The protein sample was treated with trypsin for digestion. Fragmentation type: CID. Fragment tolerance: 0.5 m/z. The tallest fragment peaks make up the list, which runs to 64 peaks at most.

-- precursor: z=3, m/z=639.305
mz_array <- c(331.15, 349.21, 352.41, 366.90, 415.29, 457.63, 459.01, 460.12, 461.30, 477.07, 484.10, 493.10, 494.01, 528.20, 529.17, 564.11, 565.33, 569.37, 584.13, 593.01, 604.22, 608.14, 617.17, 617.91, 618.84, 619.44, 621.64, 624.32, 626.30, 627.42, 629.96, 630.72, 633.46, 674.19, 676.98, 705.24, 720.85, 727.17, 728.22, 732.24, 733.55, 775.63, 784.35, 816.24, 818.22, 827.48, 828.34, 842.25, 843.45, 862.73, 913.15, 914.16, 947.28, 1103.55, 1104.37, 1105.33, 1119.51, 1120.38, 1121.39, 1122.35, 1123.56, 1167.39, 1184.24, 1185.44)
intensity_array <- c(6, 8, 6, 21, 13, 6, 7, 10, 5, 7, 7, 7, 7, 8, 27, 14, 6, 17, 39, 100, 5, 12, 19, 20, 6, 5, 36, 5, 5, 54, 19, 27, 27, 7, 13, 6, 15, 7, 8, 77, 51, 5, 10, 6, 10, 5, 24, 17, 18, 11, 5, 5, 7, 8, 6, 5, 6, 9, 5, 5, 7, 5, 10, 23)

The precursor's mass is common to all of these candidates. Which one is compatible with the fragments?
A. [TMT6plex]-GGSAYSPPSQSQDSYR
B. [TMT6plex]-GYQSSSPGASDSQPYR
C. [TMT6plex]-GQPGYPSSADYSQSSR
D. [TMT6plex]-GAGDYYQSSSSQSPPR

It's C: [TMT6plex]-GQPGYPSSADYSQSSR. The number of matched b and y ions is 1 for A, 2 for B, 13 for C and 2 for D.

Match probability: 99%
Fragment annotation: 331.15 (y3-H2O); 349.21 (y3); 415.29 (b2 or b6++); 460.12 (y4-NH3); 477.07 (y4); 484.10 (a3); 564.11 (y5); 569.37 (b4); 593.01 (y11++); 633.46 (precursor-H2O+++); 674.19 (y12++); 676.98 (b11++); 727.17 (y6); 732.24 (b5); 784.35 (b13++); 828.34 (b14++); 842.25 (y7); 913.15 (y8); 1167.39 (y11-NH3); 1184.24 (y11)